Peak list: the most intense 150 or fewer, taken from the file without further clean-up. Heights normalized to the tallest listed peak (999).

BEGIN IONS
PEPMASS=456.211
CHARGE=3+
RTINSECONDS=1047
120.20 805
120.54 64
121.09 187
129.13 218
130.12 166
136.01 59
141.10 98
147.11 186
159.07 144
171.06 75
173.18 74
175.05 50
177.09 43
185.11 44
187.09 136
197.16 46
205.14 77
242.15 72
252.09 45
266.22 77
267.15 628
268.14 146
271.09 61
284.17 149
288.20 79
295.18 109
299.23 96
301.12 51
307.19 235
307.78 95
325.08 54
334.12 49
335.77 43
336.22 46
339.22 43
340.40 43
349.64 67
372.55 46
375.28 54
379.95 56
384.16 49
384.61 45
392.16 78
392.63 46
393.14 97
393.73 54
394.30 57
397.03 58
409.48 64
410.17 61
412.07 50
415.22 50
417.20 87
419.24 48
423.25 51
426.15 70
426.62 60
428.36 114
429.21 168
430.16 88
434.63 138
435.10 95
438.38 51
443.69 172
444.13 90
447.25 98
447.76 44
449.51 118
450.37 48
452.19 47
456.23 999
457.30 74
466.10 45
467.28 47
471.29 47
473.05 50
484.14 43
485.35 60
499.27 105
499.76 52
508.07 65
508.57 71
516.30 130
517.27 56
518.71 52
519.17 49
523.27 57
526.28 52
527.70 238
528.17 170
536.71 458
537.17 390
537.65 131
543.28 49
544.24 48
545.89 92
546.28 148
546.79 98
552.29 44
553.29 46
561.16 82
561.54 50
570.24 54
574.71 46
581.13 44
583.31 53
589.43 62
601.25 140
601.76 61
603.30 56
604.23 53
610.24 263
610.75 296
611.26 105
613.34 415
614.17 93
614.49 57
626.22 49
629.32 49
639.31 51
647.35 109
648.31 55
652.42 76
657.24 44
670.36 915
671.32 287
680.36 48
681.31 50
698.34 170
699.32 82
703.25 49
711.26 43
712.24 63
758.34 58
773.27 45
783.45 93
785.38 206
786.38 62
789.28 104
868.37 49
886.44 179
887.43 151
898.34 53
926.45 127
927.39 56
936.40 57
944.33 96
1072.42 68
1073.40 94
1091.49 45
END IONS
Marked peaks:
| m/z | ion |
|---|---|
| 120.20 | imm. F |
| 129.13 | y(1)-H2O |
| 136.01 | imm. Y |
| 147.11 | y(1) |
| 267.15 | a(2) |
| 284.17 | y(2) |
| 295.18 | b(2) |
| 334.12 | b(3)-H2O |
| 349.64 | y(5)++ |
| 393.14 | y(6)++ |
| 429.21 | y(3)-H2O |
| 443.69 | y(7)++ |
| 447.25 | y(3) |
| 536.71 | y(9)++ |
| 543.28 | y(4)-H2O |
| 561.16 | y(4) |
| 610.24 | y(10)++ |
| 698.34 | y(5) |
| 699.32 | y(5) iso1 |
| 785.38 | y(6) |
| 786.38 | y(6) iso1 |
| 886.44 | y(7) |
| 1072.42 | y(9) |
Peptide candidates:
1) FFGETSHNYHK: 0.99
Matched intensity: 27%
Cleavages seen: 9 of 10
Protein match: Matrin-3 (MATR3, P43243)
Residues: 235-245
Species: Homo sapiens
Precursor neutral mass: 1365.611 Da
Termini: one end was not made by the enzyme

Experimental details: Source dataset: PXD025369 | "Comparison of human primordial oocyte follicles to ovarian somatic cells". Sample source (organism): Homo sapiens. Digestion was done with trypsin. MS2 spectra: HCD, acquired on Orbitrap Eclipse. Fragments were measured at unit resolution, so match them within 0.5 m/z.